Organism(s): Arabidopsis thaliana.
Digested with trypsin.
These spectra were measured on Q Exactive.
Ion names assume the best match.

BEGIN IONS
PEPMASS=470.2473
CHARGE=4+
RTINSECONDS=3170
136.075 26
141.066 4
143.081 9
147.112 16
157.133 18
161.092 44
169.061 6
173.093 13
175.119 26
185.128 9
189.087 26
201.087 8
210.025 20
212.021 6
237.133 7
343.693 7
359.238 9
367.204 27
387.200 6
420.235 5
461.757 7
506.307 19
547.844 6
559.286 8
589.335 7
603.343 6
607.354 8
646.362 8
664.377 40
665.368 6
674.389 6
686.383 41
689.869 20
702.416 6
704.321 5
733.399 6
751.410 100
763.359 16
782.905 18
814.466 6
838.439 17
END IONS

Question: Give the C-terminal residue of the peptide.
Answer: Arginine, R.

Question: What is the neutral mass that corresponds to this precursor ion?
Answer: A neutral mass of 1876.960 Da follows from (m/z − 1.00728) × 4.

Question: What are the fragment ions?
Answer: y1 +R 175.119; y3 +AI 359.238; y5 +TE 589.335; y6 +P 686.383; y6^2 343.693; y7 +K 814.466; y11^2 646.362; y12^2 +S 689.869; y14^2 +GE 782.905; b2 +LA 185.128; a2 157.133; Y immonium 136.075

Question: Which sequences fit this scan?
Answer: LAEGESDYKAKPTEAIR
P(correct): 99%
Close rivals: n/a

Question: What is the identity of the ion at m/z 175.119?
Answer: What appears at m/z 175.119 is y1, namely the last residue (R), charge 1+.

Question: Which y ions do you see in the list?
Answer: y1, y3, y5, y6, y7, y11, y12 and y14.